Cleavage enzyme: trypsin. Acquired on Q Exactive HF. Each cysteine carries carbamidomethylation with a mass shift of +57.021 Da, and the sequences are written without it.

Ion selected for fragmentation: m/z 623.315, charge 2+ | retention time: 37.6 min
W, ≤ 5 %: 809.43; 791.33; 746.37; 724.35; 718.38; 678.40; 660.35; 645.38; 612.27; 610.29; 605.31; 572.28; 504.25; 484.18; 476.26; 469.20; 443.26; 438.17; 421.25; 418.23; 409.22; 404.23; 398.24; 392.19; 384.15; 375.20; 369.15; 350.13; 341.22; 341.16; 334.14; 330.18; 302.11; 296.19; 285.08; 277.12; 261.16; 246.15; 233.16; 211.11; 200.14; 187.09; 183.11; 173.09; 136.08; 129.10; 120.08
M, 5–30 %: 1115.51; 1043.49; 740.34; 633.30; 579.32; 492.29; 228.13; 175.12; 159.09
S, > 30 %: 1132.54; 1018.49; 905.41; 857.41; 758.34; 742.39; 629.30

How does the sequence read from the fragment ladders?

For the precursor at m/z 623.315 in charge state 2+, the neutral mass is 1244.615 Da.

Start at 19.018 (water plus a proton) and follow the y series from the C-terminus:
y1 175.12: +156.10 = R
y2 246.15: +71.03 = A
y3 409.22: +163.07 = Y
y4 572.28: +163.06 = Y
y5 629.30: +57.02 = G
y6 758.34: +129.04 = E
y7 905.41: +147.07 = F
y8 1018.49: +113.08 = L/I
y9 1132.54: +114.05 = N
Final y -> MH+: 113.08 = L/I

The b-ion series, read from the N-terminus, with a start of 1.007 (one proton):
b2 228.13: +227.12 = a gap that may be A + R, or L/I + N, or Q + V (this step gives no order)
b3 341.22: +113.09 = L/I

The peptide INLFEGYYAR is the match, with a theoretical mass of 1244.619 Da. The masses do not tell L from I, so that choice is not read from the ladders.

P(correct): 99%
Assigned peaks: [(120.08, "immonium F"), (136.08, "immonium Y"), (175.12, "y1"), (200.14, "a2"), (211.11, "b2-NH3"), (228.13, "b2"), (233.16, "internal LF-CO"), (246.15, "y2"), (261.16, "internal LF"), (277.12, "internal FE"), (334.14, "internal FEG"), (341.22, "b3"), (350.13, "internal EGY"), (375.20, "internal NLF"), (384.15, "internal GYY"), (392.19, "y3-NH3"), (409.22, "y3"), (504.25, "internal NLFE"), (572.28, "y4"), (612.27, "y5-NH3"), (629.30, "y5"), (740.34, "y6-H2O"), (758.34, "y6"), (905.41, "y7"), (1018.49, "y8"), (1115.51, "y9-NH3"), (1132.54, "y9")]
Likely also present: EAWDYSAFVR, charge 2, m/z 622.29; its peaks: y3 421.25, y4 492.29, y5 579.32, y6 742.39, y7 857.41, y8 1043.49